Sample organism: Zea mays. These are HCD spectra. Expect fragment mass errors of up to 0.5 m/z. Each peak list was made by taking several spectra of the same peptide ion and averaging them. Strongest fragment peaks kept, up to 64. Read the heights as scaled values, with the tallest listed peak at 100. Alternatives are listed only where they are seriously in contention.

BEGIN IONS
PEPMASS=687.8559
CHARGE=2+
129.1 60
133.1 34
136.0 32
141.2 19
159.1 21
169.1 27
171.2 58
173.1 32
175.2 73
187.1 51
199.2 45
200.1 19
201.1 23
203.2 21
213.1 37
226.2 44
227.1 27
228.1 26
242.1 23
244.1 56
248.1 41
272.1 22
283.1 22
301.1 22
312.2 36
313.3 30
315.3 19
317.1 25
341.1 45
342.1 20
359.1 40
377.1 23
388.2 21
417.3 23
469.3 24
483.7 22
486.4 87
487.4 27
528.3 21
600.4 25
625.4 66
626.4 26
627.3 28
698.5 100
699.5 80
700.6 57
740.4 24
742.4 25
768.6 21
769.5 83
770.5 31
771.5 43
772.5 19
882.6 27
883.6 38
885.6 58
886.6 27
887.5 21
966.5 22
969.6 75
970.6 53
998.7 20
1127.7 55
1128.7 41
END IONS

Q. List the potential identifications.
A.
* SC(+57.02)SASLAPAILER (confident, 99%)

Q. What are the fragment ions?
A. y1 (175.2) | b2 (248.1) | b3-18 (317.1) | b4-18 (388.2) | y3 (417.3) | y6 (698.5) | y7 (769.5) | y7 M+1 (770.5) | y8 (882.6) | y9 (969.6) | y9 M+1 (970.6) | y11 (1127.7) | y11 M+1 (1128.7)

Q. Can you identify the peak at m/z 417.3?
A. m/z 417.3, ion y3, the last 3 residues (LER), charge 1+.